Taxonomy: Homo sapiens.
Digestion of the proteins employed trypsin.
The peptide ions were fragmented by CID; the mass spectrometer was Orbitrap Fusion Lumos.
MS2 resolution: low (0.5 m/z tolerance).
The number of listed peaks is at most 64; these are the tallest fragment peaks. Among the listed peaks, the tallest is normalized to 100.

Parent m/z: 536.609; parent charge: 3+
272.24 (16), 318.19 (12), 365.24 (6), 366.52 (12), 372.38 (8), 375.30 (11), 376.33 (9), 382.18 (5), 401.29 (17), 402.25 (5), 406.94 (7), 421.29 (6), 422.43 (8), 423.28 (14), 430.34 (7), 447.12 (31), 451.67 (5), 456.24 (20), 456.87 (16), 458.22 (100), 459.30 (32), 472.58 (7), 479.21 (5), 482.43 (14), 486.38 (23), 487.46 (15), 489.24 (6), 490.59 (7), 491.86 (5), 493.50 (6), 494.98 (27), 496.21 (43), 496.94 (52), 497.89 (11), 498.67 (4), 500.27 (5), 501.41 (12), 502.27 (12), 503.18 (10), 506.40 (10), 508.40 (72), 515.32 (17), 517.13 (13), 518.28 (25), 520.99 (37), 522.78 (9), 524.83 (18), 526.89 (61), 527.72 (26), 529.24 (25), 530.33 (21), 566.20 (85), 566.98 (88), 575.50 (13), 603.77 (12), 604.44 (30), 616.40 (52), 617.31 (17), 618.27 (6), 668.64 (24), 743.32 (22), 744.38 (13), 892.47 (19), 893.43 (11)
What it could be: {"(tmt)-AVTLEC(mmts)VSAGEPR picked at isotope +1": 0.99}
Formula: C64[13C]4H116N17[15N]O22S2; Calculated monoisotopic mass: 1605.8058 Da; Explained intensity: 44%; Bond coverage: 9 of 12; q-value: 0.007; Source protein: Basement membrane-specific heparan sulfate proteoglycan core protein (HSPG2, P98160); Location: 3129-3141; Observed mass: 1606.805 Da (M+1 peak)
Explained peaks: y2 (272.24), y3 (401.29), y4 (458.22), y5 (529.24), y6 (616.40), y11^2+ (604.44), b3 (501.41), b5 (743.32), b6 (892.47), b6^2+ (447.12), b7^2+ (496.21), b9^2+ (575.50), b10^2+ (603.77), b11^2+ (668.64), b2-H2O (382.18), b9-H2O^2+ (566.20), a2 or b5^2+ (372.38), y3 isotope (402.25), y4 isotope (459.30), y6 isotope (617.31), b5 isotope (744.38), b6 isotope (893.43)